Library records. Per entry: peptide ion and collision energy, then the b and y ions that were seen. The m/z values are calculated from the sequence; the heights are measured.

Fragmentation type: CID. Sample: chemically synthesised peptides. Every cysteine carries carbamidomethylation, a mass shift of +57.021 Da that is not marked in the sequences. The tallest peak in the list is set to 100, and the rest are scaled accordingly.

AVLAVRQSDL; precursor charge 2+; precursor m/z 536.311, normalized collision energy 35
171.113 10 b2
247.129 13 y2
284.197 19 b3
305.705 2 b6^2
309.664 1 y5^2
334.161 6 y3
355.234 30 b4
359.198 1 y6^2
369.735 2 b7^2
394.717 2 y7^2
413.251 5 b8^2
451.259 75 y8^2
454.302 21 b5
462.219 22 y4
470.764 100 b9^2
500.793 3 y9^2
610.404 20 b6
618.321 40 y5
717.389 50 y6
738.462 14 b7
788.426 43 y7
825.494 33 b8
901.510 35 y8
940.521 18 b9

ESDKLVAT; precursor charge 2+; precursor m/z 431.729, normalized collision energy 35
191.103 100 y2
217.082 20 b2
290.171 10 y3
372.200 60 b7^2
403.255 40 y4
646.377 10 y6
672.356 30 b6
743.393 60 b7

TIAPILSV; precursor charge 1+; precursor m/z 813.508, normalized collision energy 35
318.202 4 y3
383.229 2 b4
496.313 14 b5
528.339 100 y5
599.376 39 y6
609.397 49 b6
696.429 18 b7

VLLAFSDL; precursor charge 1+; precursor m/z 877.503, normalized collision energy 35
326.244 3 b3
334.161 3 y3
397.281 8 b4
481.229 13 y4
544.349 30 b5
552.266 13 y5
631.381 25 b6
665.350 22 y6
746.408 100 b7
778.435 3 y7

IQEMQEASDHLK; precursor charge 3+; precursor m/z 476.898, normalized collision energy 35
242.150 15 b2
260.197 2 y2
300.161 2 y5^2
335.680 7 y6^2
371.193 6 b3
397.256 1 y3
400.201 1 y7^2
464.230 3 y8^2
502.233 5 b4
512.283 3 y4
529.750 9 y9^2
585.248 37 b10^2
594.272 100 y10^2
599.315 16 y5
630.292 4 b5
641.790 4 b11^2
658.301 37 y11^2
670.352 11 y6
759.334 6 b6
799.394 7 y7